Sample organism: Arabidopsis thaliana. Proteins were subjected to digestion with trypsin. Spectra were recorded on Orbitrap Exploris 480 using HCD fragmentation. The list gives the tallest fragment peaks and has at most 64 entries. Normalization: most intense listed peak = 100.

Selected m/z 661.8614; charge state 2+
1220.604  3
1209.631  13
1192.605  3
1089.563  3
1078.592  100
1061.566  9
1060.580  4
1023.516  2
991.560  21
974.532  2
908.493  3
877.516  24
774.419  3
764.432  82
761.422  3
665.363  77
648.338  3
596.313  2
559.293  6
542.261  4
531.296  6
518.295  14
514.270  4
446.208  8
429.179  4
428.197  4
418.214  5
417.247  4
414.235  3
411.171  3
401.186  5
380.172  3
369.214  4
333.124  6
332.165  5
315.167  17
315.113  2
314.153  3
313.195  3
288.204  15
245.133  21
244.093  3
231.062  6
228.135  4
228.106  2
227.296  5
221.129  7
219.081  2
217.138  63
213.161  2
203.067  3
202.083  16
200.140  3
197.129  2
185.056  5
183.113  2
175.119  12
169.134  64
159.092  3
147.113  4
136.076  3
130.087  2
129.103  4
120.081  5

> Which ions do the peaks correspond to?
y1 +R 175.119
y2 +L 288.204
y3 +E 417.247
y4 +T 518.295
y5 +F 665.363
y6 +V 764.432
y7 +L 877.516
y8 +N 991.560
y9 +S 1078.592
y10 +M 1209.631
b2 +LM 245.133
b3 +S 332.165
b4 +N 446.208
b5 +L 559.293
y5-NH3 648.338
y8-NH3 974.532
y9-H2O 1060.580
y9-NH3 1061.566
y10-NH3 1192.605
y10-H2O++ 596.313
b3-H2O 314.153
b4-H2O 428.197
b4-NH3 429.179
b5-NH3 542.261
a2 217.138
a4 418.214
a5 531.296
int(NL-CO) 200.140
int(SN) 202.083
int(LV) 213.161
int(MS) 219.081
int(NL) 228.135
int(MSN-H2O) 315.113
int(SNL) 315.167
int(MSN) 333.124
int(SNLV) 414.235
Imm-F 120.081

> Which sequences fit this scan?
LMSNLVFTELR
Probability correct: 99%

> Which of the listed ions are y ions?
y1, y2, y3, y4, y5, y6, y7, y8, y9 and y10.